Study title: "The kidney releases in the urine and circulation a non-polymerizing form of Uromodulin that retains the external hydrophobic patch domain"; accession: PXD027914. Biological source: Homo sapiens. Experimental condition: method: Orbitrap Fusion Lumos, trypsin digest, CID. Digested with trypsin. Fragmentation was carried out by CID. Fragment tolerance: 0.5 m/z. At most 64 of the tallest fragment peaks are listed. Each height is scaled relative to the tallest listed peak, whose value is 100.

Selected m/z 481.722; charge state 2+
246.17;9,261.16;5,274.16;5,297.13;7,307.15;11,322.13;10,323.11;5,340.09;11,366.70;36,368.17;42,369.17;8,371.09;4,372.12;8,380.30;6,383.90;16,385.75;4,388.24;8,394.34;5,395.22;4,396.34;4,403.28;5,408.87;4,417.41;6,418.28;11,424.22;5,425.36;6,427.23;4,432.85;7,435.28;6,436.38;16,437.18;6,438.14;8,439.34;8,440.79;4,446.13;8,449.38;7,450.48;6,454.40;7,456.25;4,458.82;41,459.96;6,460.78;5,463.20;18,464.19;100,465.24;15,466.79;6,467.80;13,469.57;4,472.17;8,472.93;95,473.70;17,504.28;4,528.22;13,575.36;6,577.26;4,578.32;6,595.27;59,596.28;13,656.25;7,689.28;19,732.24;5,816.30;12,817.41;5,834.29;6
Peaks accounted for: precursor-H2O(2+) = 472.93, y6 = 689.28, b7 = 816.30, a2 = 246.17, y3-H2O = 372.12, b3 = 388.24, y5 = 575.36, b7 isotope = 817.41, b2 = 274.16, y2 = 261.16, b3-NH3 = 371.09, y4 = 504.28
Ranking:
#1 C(cam)LNANENK, highly likely, 95%
Modifications: carbamidomethylation on C1
Theoretical neutral mass: 961.4287 Da
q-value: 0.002
Protein: Serpin B12 (SERPINB12, Q96P63)
Species: Homo sapiens
Measured neutral mass: 961.429 Da
Termini: one end was not made by the enzyme